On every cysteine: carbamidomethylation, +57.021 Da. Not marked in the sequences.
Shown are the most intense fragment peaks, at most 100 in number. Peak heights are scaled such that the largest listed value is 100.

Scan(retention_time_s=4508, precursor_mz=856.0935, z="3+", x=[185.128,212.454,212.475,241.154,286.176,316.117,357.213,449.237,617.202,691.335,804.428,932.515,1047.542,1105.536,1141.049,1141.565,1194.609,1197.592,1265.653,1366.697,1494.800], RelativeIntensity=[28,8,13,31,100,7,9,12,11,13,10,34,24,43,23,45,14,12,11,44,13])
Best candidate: TALAGEDDEAVKTAFDKLNQSQSK - 0.99
Modifications: none | Mass error: +1.1 ppm | Backbone bonds with an ion: 12 of 23 | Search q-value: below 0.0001 | Precursor neutral mass: 2565.259 Da
Fragment matches:
185.13: int(AL)
286.18: b3
357.21: b4
449.24: y4
691.34: y6
804.43: y7
932.52: y8
1047.54: y9
1105.54: y20++
1141.05: y21++
1194.61: y10
1197.59: y22++
1265.65: y11
1366.70: y12
1494.80: y13

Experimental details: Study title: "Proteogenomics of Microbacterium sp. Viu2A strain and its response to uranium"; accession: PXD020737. Sample source (organism): Microbacterium sp. Conditions of this sample: strain: Viu2A. Proteins were proteolysed with trypsin. MS/MS acquired on Q Exactive HF.